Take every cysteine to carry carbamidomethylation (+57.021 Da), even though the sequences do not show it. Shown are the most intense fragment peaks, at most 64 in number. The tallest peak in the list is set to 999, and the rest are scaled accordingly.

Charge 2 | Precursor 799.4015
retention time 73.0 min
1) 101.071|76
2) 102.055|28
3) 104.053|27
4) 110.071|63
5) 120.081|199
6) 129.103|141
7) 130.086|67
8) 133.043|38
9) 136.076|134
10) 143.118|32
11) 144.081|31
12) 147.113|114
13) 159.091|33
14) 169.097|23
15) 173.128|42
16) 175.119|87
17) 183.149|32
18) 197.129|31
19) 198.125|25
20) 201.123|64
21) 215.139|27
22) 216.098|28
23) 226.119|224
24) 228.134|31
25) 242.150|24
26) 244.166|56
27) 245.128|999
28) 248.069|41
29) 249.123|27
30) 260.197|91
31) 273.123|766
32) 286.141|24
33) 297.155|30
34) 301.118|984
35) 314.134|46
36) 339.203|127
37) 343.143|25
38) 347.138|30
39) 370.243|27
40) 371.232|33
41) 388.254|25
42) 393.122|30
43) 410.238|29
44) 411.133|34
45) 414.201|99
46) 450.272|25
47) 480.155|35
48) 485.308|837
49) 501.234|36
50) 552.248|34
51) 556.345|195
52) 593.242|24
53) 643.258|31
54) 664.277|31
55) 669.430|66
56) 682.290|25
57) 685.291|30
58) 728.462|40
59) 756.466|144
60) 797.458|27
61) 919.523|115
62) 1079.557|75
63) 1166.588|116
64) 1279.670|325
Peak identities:
immonium Q: 101.071
immonium E: 102.055
immonium F: 120.081
y1-18: 129.103
y1-17: 130.086
immonium C(cam): 133.043
immonium Y: 136.076
y1: 147.113
int AP: 169.097
int LS-28: 173.128
int PQ-28: 198.125
int LS: 201.123
int PQ: 226.119
int QI: 242.150
int SC: 248.069
y2: 260.197
int APQ: 297.155
b2-18: 301.118
int PQI: 339.203
y3-18: 370.243
y3-17: 371.232
y3: 388.254
int SCY-18: 393.122
int LAPQ: 410.238
int SCY: 411.133
b3-18: 414.201
y4: 485.308
b4-18: 501.234
y5: 556.345
y6: 669.430
y7: 756.466
y8: 919.523
y9: 1079.557
y10: 1166.588
y11: 1279.670
Peptide candidates: {"[Acetyl]-FELSCYSLAPQIK": "very strong, 99%"}
Mods: acetylation on the N-terminus | Mass error: +1.7 ppm | Matched intensity: 63% | Organism: Homo sapiens | Neutral mass: 1596.788 Da

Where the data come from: Organism: Homo sapiens. Sample conditions: material: liver tissue; method: LC-MS/MS, Q Exactive HF. The peptides result from digestion with trypsin. Precursors were fragmented using HCD.